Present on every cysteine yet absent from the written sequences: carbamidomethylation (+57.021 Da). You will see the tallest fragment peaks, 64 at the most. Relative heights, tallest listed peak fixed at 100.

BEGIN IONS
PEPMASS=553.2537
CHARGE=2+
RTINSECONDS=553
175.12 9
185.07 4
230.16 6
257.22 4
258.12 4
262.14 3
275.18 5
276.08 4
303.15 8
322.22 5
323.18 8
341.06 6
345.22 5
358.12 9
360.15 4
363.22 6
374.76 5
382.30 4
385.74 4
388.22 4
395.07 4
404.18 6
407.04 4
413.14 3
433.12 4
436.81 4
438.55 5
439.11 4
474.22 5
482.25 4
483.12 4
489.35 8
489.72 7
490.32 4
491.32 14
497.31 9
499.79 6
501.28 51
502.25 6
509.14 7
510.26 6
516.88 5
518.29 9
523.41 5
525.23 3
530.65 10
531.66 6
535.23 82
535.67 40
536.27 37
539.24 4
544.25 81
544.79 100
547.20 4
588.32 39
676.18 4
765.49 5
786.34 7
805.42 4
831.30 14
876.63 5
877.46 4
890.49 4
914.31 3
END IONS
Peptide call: QTAGCSPTGAR
Confidence: near certain
Mods: only the fixed ones; Formula: C42H72N16O17S; Precursor error: -4.8 ppm; Bond coverage: 8 of 10; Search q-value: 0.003; Species: Prymnesium parvum
Ion assignments: 175.12 [y1]; 303.15 [y3]; 404.18 [y4]; 501.28 [y5]; 588.32 [y6]; 805.42 [y8]; 230.16 [b2]; 358.12 [b4]; 518.29 [b5]; 341.06 [b4-NH3]; 786.34 [b8-NH3]; 914.31 [b10-NH3]; 544.25 [precursor-H2O(2+)]; 502.25 [y5 isotope]

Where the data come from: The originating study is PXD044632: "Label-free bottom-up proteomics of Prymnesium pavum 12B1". organism=Prymnesium parvum. Recorded for this sample: strain: 12B1; material: lyophilized cell pellet; extract: tryptic peptides (urea/SDS lysate). Digestion was done with trypsin. Precursors were fragmented using CID; instrument: Orbitrap Fusion. MS2 resolution: low (0.5 m/z tolerance).